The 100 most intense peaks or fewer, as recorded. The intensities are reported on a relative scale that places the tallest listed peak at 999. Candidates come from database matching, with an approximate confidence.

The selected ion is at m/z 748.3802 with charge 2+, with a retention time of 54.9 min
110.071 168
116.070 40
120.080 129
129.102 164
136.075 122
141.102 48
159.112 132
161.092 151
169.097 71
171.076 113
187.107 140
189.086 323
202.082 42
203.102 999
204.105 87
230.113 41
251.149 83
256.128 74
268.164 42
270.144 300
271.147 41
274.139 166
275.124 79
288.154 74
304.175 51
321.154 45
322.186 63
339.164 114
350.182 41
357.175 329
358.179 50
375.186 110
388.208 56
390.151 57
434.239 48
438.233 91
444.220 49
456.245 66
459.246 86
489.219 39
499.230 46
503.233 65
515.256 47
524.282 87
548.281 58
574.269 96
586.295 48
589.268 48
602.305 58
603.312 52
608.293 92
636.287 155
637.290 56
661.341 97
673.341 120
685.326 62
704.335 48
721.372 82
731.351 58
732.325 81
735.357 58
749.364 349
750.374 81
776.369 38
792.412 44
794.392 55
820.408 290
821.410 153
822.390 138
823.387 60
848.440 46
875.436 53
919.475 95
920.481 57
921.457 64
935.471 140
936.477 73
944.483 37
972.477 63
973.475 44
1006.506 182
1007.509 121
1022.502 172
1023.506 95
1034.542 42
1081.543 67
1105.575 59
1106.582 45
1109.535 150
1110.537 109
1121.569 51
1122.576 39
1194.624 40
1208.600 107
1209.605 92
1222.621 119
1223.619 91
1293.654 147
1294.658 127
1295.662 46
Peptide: TSVSVFVDHHLAPS
Estimated confidence: 0.99
Precursor error: -0.6 ppm | Intensity explained: 59% | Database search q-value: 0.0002
Peak annotations: imm(H) 110.071, imm(F) 120.080, internal AP-28 141.102, internal SV-28 159.112, a2 161.092, internal AP 169.097, b2-18 171.076, internal SV 187.107, b2 189.086, y2 203.102, y2 iso1 204.105, internal HL 251.149, y3-18 256.128, b3-18 270.144, b3-18 iso1 271.147, y3 274.139, internal HH 275.124, b3 288.154, internal HLA 322.186, b4-18 357.175, b4-18 iso1 358.179, b4 375.186, internal HHL 388.208, internal DHH 390.151, b5-18 456.245, internal HHLA 459.246, internal VDHH 489.219, internal FVDH 499.230, internal DHHL 503.233, y5 524.282, y6 661.341, y7 776.369, y8 875.436, a9 944.483, b9 972.477, b9 iso1 973.475, y9 1022.502, y9 iso1 1023.506, a10 1081.543, b10 1109.535, b10 iso1 1110.537, y10 1121.569, y10 iso1 1122.576, a11 1194.624, y11 1208.600, y11 iso1 1209.605, b11 1222.621, b11 iso1 1223.619, b12 1293.654, b12 iso1 1294.658, b12 iso2 1295.662

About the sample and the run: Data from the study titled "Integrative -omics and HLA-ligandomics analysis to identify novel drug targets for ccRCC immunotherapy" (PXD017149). This one is from Homo sapiens. Sample preparation did not include digestion with a protease. Acquisition: HCD on LTQ Orbitrap.